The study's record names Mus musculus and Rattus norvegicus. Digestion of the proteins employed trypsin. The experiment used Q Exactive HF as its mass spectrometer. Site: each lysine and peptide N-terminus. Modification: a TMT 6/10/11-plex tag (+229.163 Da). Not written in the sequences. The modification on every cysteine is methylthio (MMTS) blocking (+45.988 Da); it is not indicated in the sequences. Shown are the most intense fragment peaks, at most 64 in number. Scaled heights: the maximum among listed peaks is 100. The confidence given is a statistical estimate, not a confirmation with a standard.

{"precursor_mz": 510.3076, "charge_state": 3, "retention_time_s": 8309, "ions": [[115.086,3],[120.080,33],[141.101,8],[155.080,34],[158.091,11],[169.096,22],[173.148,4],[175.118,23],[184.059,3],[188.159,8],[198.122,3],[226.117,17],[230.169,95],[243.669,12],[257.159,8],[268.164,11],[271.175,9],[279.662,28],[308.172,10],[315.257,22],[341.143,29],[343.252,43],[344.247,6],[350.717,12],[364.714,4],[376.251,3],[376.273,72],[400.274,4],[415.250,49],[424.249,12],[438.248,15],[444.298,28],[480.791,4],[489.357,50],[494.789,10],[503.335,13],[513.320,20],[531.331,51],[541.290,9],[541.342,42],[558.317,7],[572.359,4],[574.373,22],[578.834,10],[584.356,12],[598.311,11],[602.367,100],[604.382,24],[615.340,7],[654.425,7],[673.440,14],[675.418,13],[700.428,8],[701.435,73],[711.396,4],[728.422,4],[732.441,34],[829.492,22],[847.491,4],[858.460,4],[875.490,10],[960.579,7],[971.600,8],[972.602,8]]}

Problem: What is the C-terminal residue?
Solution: That is arginine (R).

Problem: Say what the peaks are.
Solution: 175.118 -> y1 +R; 541.342 -> y5; 271.175 -> y5²⁺; 654.425 -> y6 +L; 971.600 -> y9 +GLF; 558.317 -> b3 +RGD; 279.662 -> b3²⁺; 615.340 -> b4 +G; 308.172 -> b4²⁺; 728.422 -> b5 +L; 364.714 -> b5²⁺; 875.490 -> b6 +F; 438.248 -> b6²⁺; 494.789 -> b7²⁺ +L; 578.834 -> b9²⁺ +PA; 158.091 -> y1-NH3; 257.159 -> y2-NH3; 541.290 -> b3-NH3; 598.311 -> b4-NH3; 711.396 -> b5-NH3; 858.460 -> b6-NH3; 700.428 -> a5; 847.491 -> a6; 268.164 -> int PAV; 120.080 -> immonium F; 230.169 -> whole tag; 972.602 -> y9 M+1

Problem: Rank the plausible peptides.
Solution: {"RGDGLFLPAVVR": "99%"}

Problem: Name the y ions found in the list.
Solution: y1, y5, y6 and y9.